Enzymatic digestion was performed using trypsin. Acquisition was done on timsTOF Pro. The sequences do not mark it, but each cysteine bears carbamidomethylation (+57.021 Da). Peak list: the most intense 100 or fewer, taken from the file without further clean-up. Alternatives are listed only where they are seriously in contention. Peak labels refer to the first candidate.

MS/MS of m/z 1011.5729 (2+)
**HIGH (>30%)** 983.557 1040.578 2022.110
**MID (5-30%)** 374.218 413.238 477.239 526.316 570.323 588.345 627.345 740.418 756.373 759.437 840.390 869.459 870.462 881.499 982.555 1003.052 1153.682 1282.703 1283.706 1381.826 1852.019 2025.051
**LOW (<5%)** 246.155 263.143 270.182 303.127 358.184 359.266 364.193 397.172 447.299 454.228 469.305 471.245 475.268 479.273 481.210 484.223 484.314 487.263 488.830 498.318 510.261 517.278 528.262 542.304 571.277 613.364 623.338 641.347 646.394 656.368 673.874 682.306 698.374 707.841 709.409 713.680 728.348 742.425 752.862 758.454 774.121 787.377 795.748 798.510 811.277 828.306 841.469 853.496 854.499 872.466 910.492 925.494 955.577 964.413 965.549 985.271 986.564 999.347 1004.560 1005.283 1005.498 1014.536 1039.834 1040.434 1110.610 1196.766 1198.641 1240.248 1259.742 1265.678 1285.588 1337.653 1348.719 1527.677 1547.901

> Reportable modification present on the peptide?
The answer is no.

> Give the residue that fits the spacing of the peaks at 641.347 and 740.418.
The spacing comes out at 99.071. That corresponds to valine (V), residue mass 99.068.

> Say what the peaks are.
246.16 = y2; 374.22 = y4; 413.24 = b4; 471.25 = int. ELLD; 475.27 = y5; 526.32 = b5; 588.35 = y6; 623.34 = b6-H2O; 641.35 = b6; 740.42 = b7; 758.45 = y8; 841.47 = a8; 869.46 = b8; 870.46 = b8 isotope; 965.55 = y10-H2O; 982.56 = b9; 983.56 = y10; 1003.05 = p-NH3++; 1040.58 = y11; 1153.68 = y12; 1265.68 = y13-NH3; 1282.70 = y13; 1283.71 = y13 isotope; 1852.02 = y18; 2022.11 = p

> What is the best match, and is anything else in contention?
GIELLDVELGPQGILTGAAR, 99%

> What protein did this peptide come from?
non-specific serine/threonine protein kinase (BKM63_19450, A0A1J7BN52), residues 470 to 489.

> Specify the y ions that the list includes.
y2, y4, y5, y6, y8, y10, y11, y12, y13 and y18.

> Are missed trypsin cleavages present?
Zero.